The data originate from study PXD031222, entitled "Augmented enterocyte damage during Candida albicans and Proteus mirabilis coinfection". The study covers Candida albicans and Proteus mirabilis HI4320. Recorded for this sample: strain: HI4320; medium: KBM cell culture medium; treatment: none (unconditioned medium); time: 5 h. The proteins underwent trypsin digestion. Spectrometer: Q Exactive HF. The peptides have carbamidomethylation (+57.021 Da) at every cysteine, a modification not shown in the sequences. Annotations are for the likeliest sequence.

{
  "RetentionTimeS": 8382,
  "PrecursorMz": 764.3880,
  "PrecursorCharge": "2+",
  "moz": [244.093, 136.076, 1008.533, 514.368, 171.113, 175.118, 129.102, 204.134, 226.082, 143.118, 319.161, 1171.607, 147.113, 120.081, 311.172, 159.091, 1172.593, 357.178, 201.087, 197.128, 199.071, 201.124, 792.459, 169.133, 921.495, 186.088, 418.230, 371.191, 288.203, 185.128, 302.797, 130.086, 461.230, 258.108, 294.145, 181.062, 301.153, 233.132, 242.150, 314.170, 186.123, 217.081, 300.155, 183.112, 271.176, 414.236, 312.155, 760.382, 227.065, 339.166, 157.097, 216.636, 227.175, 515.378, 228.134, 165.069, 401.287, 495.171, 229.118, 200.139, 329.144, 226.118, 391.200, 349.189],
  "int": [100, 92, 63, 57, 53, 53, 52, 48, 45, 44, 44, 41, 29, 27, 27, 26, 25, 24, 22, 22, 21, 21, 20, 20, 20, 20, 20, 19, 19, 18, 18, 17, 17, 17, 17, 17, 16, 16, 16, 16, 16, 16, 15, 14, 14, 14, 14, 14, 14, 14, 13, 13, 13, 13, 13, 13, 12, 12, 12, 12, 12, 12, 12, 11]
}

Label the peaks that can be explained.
{"175.118": "y1 +R", "288.203": "y2 +L", "401.287": "y3 +I", "514.368": "y4 +I", "792.459": "y6 +YD", "921.495": "y7 +E", "1008.533": "y8 +S", "1171.607": "y9 +Y", "244.093": "b2 +EN", "357.178": "b3 +L", "271.176": "y2-17", "226.082": "b2-18", "227.065": "b2-17", "339.166": "b3-18", "391.200": "int. NLY", "495.171": "int. SEYD", "136.076": "immonium Y"}

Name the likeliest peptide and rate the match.
ENLYSEYDIILR
Assignment confidence: 99%
Other contenders: none
Likely co-fragmented peptide: VAAEGIILAEVAADGK (2+), giving y1 147.113, b2 171.113, y2 204.134, b3 242.150, y3 319.161, b4 371.191, y8 760.382